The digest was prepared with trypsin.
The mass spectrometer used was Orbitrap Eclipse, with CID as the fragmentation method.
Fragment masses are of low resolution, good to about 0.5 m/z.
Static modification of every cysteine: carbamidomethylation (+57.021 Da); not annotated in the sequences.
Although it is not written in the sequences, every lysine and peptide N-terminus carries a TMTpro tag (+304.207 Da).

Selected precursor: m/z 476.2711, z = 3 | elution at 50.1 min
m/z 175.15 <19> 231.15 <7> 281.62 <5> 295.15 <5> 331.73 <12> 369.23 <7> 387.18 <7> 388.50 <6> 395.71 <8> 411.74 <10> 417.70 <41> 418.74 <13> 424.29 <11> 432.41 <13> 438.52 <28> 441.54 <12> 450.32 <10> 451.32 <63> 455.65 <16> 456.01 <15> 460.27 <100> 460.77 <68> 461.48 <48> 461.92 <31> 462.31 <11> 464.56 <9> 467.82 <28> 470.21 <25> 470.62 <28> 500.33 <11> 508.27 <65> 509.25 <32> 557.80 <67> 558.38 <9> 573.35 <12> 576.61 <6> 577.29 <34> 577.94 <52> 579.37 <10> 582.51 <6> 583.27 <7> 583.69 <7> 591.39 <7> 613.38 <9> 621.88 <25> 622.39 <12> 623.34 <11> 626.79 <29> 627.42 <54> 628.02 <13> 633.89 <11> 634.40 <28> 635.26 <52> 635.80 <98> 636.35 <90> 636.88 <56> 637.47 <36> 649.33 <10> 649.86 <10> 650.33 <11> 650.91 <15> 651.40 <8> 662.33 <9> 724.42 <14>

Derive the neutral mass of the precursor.
Neutral mass = 3 × (m/z − 1.00728) = 1425.791 Da.

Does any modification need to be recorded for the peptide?
No modification to report.

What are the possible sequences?
RELTDAYVR
Match confidence: 99%

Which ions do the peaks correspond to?
175.15 is y1, 508.27 is y4, 724.42 is y6, 231.15 is b1++, 460.27 is b5++, 577.29 is b7++, 626.79 is b8++, 573.35 is b2-NH3, 470.62 is p-H2O+++